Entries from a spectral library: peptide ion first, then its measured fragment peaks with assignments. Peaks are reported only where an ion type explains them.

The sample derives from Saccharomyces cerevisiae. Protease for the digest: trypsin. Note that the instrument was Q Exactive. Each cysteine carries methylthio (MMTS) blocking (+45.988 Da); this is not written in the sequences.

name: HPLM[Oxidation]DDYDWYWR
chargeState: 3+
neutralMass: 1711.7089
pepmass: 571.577
moz: [136.075, 159.091, 175.119, 235.118, 330.193, 348.202, 361.197, 524.259, 707.278, 710.335, 725.284, 825.365, 985.372]
abundance: [100, 71, 39, 26, 8, 9, 11, 67, 8, 55, 22, 33, 8]
ion: ["Y immonium", "W immonium", "y1", "b2", "b3-H2O", "b3", "y2", "y3", "b6-H2O", "y4", "b6", "y5", "b8-H2O"]
Match confidence: 99%

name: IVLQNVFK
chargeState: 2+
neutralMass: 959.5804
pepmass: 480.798
moz: [72.081, 84.045, 84.081, 86.097, 87.056, 101.071, 101.107, 120.081, 129.102, 130.086, 147.112, 185.164, 213.160, 242.149, 294.181, 356.193, 393.248, 455.258, 507.291, 618.322, 635.346, 748.432, 847.494]
abundance: [60, 7, 24, 100, 5, 4, 2, 28, 22, 7, 19, 36, 9, 5, 10, 6, 2, 5, 4, 4, 4, 22, 5]
ion: ["V immonium", "Q-NH3 immonium", "K-NH3 immonium", "L/I immonium", "N immonium", "Q immonium", "K immonium", "F immonium", "y1-H2O", "y1-NH3", "y1", "a2", "b2", "internal LQ", "y2", "internal LQN", "y3", "internal VLQN", "y4", "y5-NH3", "y5", "y6", "y7"]
Match confidence: 99%

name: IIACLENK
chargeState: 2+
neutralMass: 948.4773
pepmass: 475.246
moz: [84.045, 84.081, 86.097, 87.056, 102.055, 129.102, 130.086, 147.112, 157.133, 185.128, 199.180, 221.040, 227.174, 235.093, 243.132, 244.129, 261.155, 263.088, 334.124, 372.185, 390.198, 463.167, 503.278, 652.277, 706.292, 723.314, 836.396]
abundance: [2, 10, 100, 1, 2, 14, 3, 5, 6, 2, 43, 4, 9, 1, 3, 4, 13, 2, 4, 4, 3, 2, 3, 5, 1, 24, 4]
ion: ["E-H2O immonium", "K-NH3 immonium", "L/I immonium", "N immonium", "E immonium", "y1-H2O", "y1-NH3", "y1", "internal IA-CO", "internal IA", "a2", "internal AC", "b2", "internal CL-CO", "internal LE", "y2-NH3", "y2", "internal CL", "internal IAC", "y3-H2O", "y3", "internal ACLE", "y4", "y5", "y6-NH3", "y6", "y7"]
Match confidence: 99%

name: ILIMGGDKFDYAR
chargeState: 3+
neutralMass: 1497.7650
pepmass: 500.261
moz: [104.053, 120.081, 136.075, 175.118, 199.179, 227.175, 409.217, 514.742, 580.259, 636.801, 671.313, 1028.480, 1159.506]
abundance: [10, 100, 61, 67, 90, 63, 41, 16, 45, 12, 33, 59, 18]
ion: ["M immonium", "F immonium", "Y immonium", "y1", "a2", "b2", "y3", "y9^2", "y10^2", "y11^2", "y5", "y9", "y10"]
Match confidence: 99%